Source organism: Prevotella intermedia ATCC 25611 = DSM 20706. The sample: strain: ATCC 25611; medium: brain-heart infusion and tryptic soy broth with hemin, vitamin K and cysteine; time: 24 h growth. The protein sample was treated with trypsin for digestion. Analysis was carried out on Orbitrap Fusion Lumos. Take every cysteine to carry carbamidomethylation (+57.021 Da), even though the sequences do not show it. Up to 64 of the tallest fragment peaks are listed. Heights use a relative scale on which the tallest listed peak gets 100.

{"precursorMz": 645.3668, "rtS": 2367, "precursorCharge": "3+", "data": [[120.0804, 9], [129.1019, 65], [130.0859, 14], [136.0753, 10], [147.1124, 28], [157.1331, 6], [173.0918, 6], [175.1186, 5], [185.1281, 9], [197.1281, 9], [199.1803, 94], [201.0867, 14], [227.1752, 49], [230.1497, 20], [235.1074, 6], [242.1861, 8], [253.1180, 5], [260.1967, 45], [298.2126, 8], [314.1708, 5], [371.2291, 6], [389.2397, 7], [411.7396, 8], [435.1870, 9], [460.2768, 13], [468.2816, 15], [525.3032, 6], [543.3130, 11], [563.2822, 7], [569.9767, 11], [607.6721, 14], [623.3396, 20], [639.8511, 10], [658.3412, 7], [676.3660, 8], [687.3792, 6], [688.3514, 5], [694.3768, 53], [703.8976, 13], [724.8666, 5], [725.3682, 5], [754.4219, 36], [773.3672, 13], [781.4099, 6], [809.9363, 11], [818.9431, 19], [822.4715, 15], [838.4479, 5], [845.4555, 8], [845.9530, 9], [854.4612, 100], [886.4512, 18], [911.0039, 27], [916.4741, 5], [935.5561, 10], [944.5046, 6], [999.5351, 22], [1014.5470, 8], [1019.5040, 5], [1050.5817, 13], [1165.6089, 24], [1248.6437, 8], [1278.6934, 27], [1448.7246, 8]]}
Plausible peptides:
1. ILAETKLDDLKAYAEIK (confidence 99%)
PTMs: none
Monoisotopic mass: 1933.0772 Da
Matched intensity: 84%
Bonds covered: 16 of 16
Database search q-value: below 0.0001
Observed mass: 1933.079 Da
Ions assigned: 129.1019: y1-H2O; 130.0859: y1-NH3; 136.0753: Imm-Y; 147.1124: y1; 157.1331: LA-CO internal; 173.0918: AE-CO internal; 185.1281: LA internal; 199.1803: a2; 201.0867: AE internal; 227.1752: b2; 230.1497: TK internal; 235.1074: AY internal; 242.1861: y2-H2O; 260.1967: y2; 298.2126: b3; 314.1708: LAE internal; 371.2291: y3-H2O; 389.2397: y3; 411.7396: y7^2+; 435.1870: AYAE internal; 460.2768: y4; 468.2816: y8^2+; 569.9767: y15^3+; 607.6721: y16^3+; 623.3396: y5; 639.8511: y11^2+; 676.3660: y6-H2O; 694.3768: y6; 703.8976: y12^2+; 754.4219: y13^2+; 809.9363: y14-H2O^2+; 818.9431: y14^2+; 822.4715: y7; 845.4555: y15-H2O^2+; 845.9530: y15-NH3^2+; 854.4612: y15^2+; 911.0039: y16^2+; 935.5561: y8; 999.5351: b9; 1050.5817: y9; 1165.6089: y10; 1278.6934: y11